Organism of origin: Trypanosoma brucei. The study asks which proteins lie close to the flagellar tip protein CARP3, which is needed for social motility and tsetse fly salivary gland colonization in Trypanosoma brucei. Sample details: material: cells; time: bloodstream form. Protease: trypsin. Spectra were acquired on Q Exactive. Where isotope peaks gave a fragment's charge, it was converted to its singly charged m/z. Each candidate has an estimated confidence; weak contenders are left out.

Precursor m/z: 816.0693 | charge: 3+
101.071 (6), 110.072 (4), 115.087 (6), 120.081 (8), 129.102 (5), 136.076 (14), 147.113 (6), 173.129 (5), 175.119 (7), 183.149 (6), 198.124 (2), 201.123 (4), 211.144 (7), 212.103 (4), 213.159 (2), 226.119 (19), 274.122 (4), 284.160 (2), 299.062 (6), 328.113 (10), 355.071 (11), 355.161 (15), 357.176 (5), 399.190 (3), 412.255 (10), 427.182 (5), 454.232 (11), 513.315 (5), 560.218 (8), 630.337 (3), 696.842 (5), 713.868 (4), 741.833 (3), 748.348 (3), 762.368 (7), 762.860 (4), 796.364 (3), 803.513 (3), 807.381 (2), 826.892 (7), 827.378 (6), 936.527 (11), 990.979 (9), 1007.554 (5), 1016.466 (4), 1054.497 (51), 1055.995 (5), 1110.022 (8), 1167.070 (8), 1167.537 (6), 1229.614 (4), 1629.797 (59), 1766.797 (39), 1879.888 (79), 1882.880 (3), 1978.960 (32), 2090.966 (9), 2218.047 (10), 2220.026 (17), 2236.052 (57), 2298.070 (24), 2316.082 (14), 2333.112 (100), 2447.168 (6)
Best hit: IPQEVLNEMYHQGQTYRPSR (high, 99%)
Elemental formula: C106H164N32O33S; Precursor error: +0.1 ppm; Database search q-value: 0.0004; Protein's organism: Trypanosoma brucei; Order not fixed by the main ion series: H11-S19
Peak annotations: imm Q 101.071 | imm H 110.072 | imm Y 136.076 | y1 175.119 | a2 183.149 | internal PQ-CO 198.124 | b2 211.144 | internal VL 213.159 | internal PQ 226.119 | internal PQE 355.161 | internal QEV 357.176 | internal PQEV 454.232 | y11 2+ 696.842 | y12 2+ 762.368 | y13 2+ 826.892 | y17 2+ 1054.497 | y18-NH3 2+ 1110.022 | y19 2+ 1167.070 | y10 1229.614 | y14 1766.797 | y15 1879.888 | y16 1978.960 | y17-NH3 2090.966 | y18-H2O 2218.047 | y18 2236.052 | y19-NH3 2316.082 | y19 2333.112